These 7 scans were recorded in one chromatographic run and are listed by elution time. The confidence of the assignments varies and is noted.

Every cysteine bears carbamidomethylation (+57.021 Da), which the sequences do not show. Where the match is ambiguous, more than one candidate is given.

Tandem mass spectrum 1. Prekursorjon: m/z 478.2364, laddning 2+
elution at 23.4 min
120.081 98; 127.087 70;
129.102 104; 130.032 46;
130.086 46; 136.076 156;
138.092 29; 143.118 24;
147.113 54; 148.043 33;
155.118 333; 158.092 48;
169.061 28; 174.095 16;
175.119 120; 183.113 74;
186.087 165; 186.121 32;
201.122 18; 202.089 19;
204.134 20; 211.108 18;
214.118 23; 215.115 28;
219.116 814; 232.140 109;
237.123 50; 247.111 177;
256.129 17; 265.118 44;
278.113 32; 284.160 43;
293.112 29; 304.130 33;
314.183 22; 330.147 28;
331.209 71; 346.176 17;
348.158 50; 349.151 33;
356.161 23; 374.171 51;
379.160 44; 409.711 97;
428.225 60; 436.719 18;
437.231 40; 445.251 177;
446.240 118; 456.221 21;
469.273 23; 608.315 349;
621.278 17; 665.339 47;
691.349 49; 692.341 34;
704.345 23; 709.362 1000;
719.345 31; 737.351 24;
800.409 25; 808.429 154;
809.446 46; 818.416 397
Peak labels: 136.076 -> immonium Y, 158.092 -> y1-NH3, 175.119 -> y1, 183.113 -> b2-CH4SO, 201.122 -> internal VT, 214.118 -> internal NV, 215.115 -> y2-NH3, 219.116 -> a2, 232.140 -> y2, 237.123 -> internal TY-CO, 247.111 -> b2, 265.118 -> internal TY, 278.113 -> internal YN, 284.160 -> b3-CH4SO, 314.183 -> y3-NH3, 330.147 -> b3-H2O, 331.209 -> y3, 346.176 -> y6-H2O++, 348.158 -> b3, 379.160 -> internal TYN, 428.225 -> y4-NH3, 445.251 -> y4, 446.240 -> prec-CH4SO++, 608.315 -> y5, 691.349 -> y6-H2O, 692.341 -> y6-NH3, 709.362 -> y6, 808.429 -> y7
Peptide call: M[Oxidation]VTYNVGR
Estimated probability: 99%
Precursor error: -1.1 ppm
Matched intensity: 65%
Measured neutral mass: 954.458 Da

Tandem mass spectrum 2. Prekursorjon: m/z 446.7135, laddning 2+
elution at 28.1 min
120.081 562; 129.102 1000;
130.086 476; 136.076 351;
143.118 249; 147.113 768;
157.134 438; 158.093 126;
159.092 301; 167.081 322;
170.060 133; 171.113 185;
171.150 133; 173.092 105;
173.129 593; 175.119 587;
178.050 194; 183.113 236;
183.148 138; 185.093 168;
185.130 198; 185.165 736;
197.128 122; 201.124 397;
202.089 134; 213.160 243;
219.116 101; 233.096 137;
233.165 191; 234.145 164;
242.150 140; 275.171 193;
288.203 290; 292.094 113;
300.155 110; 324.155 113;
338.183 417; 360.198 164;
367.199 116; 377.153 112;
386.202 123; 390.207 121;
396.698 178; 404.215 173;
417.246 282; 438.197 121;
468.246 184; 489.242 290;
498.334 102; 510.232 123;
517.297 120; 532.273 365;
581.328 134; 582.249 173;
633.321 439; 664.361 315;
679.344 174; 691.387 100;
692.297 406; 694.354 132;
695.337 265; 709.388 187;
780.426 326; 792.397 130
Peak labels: 158.093 -> y1-NH3, 173.129 -> a2, 175.119 -> y1, 183.113 -> b2-H2O, 201.124 -> b2, 288.203 -> y2, 417.246 -> y3, 438.197 -> prec-NH3++, 532.273 -> y4, 692.297 -> y5
Peptide call: SICDEIR
Estimated probability: 95%
Precursor error: +0.5 ppm
Matched intensity: 21%
Measured neutral mass: 891.412 Da

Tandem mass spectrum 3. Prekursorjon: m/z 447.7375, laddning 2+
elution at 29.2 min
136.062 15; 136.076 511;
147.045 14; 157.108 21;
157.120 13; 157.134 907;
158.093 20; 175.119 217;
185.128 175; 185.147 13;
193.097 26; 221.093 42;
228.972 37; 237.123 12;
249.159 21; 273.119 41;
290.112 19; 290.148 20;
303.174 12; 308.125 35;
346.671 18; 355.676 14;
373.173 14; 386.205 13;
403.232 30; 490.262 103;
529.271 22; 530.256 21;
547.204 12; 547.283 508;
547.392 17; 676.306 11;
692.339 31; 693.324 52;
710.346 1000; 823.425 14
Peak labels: 136.076 -> immonium Y, 157.108 -> y1-H2O, 157.134 -> a2, 158.093 -> y1-NH3, 175.119 -> y1, 185.128 -> b2, 193.097 -> internal YG-CO, 221.093 -> internal YG, 237.123 -> y4-NH3++, 273.119 -> y2-NH3, 290.112 -> internal YGS-H2O, 290.148 -> y2, 308.125 -> internal YGS, 346.671 -> y6-H2O++, 355.676 -> y6++, 373.173 -> internal GSLD, 386.205 -> y3-NH3, 403.232 -> y3, 490.262 -> y4, 529.271 -> y5-H2O, 530.256 -> y5-NH3, 547.283 -> y5, 692.339 -> y6-H2O, 693.324 -> y6-NH3, 710.346 -> y6, 823.425 -> y7
Peptide call: AIYGSLDR
Estimated probability: 80%
Next best: AIYGSIDR [20%]
Leucine and isoleucine cannot be told apart here.
Measured neutral mass: 893.460 Da

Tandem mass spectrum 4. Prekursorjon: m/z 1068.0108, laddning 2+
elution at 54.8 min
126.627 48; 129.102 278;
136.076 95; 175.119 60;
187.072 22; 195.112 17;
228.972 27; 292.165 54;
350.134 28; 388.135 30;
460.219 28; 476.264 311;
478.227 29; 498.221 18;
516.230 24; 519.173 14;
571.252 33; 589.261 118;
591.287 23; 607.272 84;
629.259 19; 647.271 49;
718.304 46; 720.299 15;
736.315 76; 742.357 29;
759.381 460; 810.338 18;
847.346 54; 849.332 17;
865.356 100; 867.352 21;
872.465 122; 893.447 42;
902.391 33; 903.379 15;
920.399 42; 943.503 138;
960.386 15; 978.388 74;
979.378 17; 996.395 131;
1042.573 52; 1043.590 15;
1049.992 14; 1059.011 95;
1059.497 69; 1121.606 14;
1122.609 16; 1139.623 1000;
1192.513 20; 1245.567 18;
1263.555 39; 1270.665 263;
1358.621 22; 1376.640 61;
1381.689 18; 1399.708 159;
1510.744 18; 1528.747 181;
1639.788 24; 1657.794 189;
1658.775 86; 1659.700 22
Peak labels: 136.076 -> immonium Y, 175.119 -> y1, 187.072 -> b2, 292.165 -> internal YK, 350.134 -> b3, 388.135 -> internal EEE, 460.219 -> b4-H2O, 476.264 -> y4, 478.227 -> b4, 516.230 -> internal KEEE, 519.173 -> internal EEEM, 589.261 -> b5-H2O, 591.287 -> y5, 607.272 -> b5, 718.304 -> b6-H2O, 736.315 -> b6, 742.357 -> y7-NH3, 759.381 -> y7, 847.346 -> b7-H2O, 865.356 -> b7, 872.465 -> y8, 893.447 -> y16++, 943.503 -> y9, 978.388 -> b8-H2O, 979.378 -> b8-NH3, 996.395 -> b8, 1042.573 -> y10, 1059.011 -> prec-H2O++, 1059.497 -> prec-NH3++, 1121.606 -> y11-H2O, 1122.609 -> y11-H2O isotope, 1139.623 -> y11, 1192.513 -> b10, 1263.555 -> b11, 1270.665 -> y12, 1358.621 -> b12-H2O, 1376.640 -> b12, 1381.689 -> y13-H2O, 1399.708 -> y13, 1510.744 -> y14-H2O, 1528.747 -> y14, 1639.788 -> y15-H2O, 1657.794 -> y15
Peptide call: EGYKEEEMPVALPADGMIR
Estimated probability: 99%
Precursor error: -0.2 ppm
Matched intensity: 84%
Measured neutral mass: 2134.007 Da

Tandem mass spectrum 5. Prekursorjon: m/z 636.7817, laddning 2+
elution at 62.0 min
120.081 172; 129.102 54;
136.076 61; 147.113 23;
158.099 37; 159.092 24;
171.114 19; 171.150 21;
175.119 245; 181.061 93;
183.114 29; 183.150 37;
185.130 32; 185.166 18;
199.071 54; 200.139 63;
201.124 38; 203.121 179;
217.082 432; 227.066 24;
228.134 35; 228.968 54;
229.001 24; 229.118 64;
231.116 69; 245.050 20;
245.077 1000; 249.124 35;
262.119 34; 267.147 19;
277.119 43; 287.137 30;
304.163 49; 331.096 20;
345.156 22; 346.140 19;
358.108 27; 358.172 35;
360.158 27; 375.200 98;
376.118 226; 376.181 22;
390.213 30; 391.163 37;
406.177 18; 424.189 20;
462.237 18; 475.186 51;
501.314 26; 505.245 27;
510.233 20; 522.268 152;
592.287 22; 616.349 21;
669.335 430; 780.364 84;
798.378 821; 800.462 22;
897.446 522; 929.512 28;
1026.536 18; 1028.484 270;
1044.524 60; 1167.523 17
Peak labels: 120.081 -> immonium F, 175.119 -> y1, 201.124 -> internal VE-CO, 203.121 -> internal MV-CO, 217.082 -> a2, 227.066 -> b2-H2O, 229.118 -> internal VE, 231.116 -> internal MV, 245.077 -> b2, 249.124 -> internal EF-CO, 277.119 -> internal EF, 287.137 -> y2-NH3, 304.163 -> y2, 358.108 -> b3-H2O, 358.172 -> y3-NH3, 360.158 -> internal EMV, 375.200 -> y3, 376.118 -> b3, 406.177 -> internal EFF-H2O, 424.189 -> internal EFF, 475.186 -> b4, 505.245 -> y4-NH3, 522.268 -> y4, 669.335 -> y5, 780.364 -> y6-H2O, 798.378 -> y6, 897.446 -> y7, 1028.484 -> y8
Peptide call: DEMVEFFAER
Estimated probability: 99%
Precursor error: -0.3 ppm
Matched intensity: 82%
Measured neutral mass: 1271.549 Da

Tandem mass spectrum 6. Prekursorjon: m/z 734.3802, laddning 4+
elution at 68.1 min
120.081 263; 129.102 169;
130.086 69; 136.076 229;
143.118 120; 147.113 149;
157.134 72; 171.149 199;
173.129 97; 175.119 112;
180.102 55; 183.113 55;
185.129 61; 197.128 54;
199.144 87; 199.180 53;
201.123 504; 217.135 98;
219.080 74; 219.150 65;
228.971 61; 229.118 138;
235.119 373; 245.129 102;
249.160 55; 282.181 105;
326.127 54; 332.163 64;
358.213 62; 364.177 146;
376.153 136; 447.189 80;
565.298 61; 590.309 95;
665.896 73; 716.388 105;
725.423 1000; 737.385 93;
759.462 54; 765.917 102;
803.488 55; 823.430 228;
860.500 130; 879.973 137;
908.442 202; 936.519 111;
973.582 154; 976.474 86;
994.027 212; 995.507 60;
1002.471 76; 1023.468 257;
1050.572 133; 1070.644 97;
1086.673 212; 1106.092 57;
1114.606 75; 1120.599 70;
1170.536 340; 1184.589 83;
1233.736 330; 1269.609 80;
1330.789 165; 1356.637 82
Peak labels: 129.102 -> y1-H2O, 130.086 -> y1-NH3, 136.076 -> immonium Y, 147.113 -> y1, 201.123 -> a2, 229.118 -> b2, 332.163 -> internal IM[Oxidation]A, 376.153 -> b3, 447.189 -> b4, 565.298 -> y5, 716.388 -> y13++, 765.917 -> y14++, 823.430 -> y15++, 879.973 -> y16++, 936.519 -> y17++, 994.027 -> y18++, 1002.471 -> b18++, 1050.572 -> y19++, 1106.092 -> y20-NH3++, 1114.606 -> y20++
Peptide call: DIM[Oxidation]ALM[Oxidation]QLDLLDVADKEGRPLPYSAK
Estimated probability: 99%
Precursor error: +1.3 ppm
Matched intensity: 32%
Measured neutral mass: 2933.492 Da

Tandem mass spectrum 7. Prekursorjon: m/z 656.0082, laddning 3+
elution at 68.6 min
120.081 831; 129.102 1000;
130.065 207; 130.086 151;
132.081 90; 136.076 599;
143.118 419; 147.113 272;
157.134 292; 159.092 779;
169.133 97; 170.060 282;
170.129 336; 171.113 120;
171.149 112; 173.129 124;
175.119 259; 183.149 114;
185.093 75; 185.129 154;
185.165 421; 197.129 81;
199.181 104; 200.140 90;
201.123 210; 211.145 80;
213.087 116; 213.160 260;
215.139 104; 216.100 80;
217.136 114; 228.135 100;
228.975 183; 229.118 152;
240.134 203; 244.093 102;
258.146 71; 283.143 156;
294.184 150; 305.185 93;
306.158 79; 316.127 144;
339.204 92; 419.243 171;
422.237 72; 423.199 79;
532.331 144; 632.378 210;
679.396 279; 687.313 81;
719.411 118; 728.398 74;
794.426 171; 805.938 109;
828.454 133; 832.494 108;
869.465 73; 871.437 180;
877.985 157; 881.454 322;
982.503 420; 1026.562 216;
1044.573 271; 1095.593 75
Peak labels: 120.081 -> immonium F, 157.134 -> a2, 159.092 -> immonium W, 175.119 -> y1, 185.129 -> b2, 306.158 -> y2, 419.243 -> y3, 532.331 -> y4, 679.396 -> y5, 794.426 -> y6, 871.437 -> b7, 881.454 -> y7, 982.503 -> y8, 1095.593 -> y9
Peptide call: ALKEWNELTSDFIIMR
Estimated probability: 99%
Precursor error: -0.1 ppm
Matched intensity: 32%
Measured neutral mass: 1965.003 Da

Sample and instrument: Sample conditions: organism: Metallosphaera javensis; material: whole cells; treatment: none (host monoculture). Proteins were subjected to digestion with trypsin. For these measurements the instrument was Orbitrap Exploris 480 and fragmentation was done by HCD.